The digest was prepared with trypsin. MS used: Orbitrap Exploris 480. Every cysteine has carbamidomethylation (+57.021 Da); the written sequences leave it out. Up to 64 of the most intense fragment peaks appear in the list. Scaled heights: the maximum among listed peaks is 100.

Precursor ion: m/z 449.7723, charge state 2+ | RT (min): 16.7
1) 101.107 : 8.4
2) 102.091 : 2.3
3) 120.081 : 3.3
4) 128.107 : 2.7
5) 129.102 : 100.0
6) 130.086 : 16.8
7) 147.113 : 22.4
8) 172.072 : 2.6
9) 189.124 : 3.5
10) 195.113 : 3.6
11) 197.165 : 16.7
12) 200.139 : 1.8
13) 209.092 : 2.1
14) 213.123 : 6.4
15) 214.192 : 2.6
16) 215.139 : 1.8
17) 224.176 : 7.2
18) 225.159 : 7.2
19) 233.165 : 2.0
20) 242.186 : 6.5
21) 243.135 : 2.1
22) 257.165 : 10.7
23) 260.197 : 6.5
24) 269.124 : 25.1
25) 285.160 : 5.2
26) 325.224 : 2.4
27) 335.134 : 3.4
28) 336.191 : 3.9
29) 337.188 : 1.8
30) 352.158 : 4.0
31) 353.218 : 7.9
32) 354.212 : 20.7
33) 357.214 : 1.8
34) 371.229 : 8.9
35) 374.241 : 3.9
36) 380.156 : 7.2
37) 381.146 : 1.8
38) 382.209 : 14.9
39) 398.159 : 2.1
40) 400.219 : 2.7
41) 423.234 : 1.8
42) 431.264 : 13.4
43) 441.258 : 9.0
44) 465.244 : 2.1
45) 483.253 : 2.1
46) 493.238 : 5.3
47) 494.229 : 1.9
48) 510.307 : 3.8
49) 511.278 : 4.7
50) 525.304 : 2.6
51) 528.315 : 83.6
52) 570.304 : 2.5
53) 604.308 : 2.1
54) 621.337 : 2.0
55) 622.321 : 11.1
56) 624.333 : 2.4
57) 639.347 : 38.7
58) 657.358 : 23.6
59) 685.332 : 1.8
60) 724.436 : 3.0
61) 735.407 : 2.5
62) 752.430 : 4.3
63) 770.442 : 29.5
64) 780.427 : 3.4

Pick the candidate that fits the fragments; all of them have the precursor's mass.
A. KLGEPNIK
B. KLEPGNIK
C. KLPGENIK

Answer: B
The counts of b and y ions that match are 9 for A, 12 for B and 9 for C.

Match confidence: 0.99
Assignments:
a1: 101.107
y1-18: 129.102
y1-17: 130.086
y1: 147.113
int GN: 172.072
a2: 214.192
int LE-28: 215.139
b2-18: 224.176
b2-17: 225.159
b2: 242.186
int LE: 243.135
y2: 260.197
int PGN: 269.124
b3-18: 353.218
y3-17: 357.214
b3: 371.229
y3: 374.241
int PGNI: 382.209
y4: 431.264
parent-17^2+: 441.258
b5: 525.304
y5: 528.315
b6-18: 621.337
b6-17: 622.321
b6: 639.347
y6: 657.358
a7: 724.436
b7-17: 735.407
b7: 752.430
y7: 770.442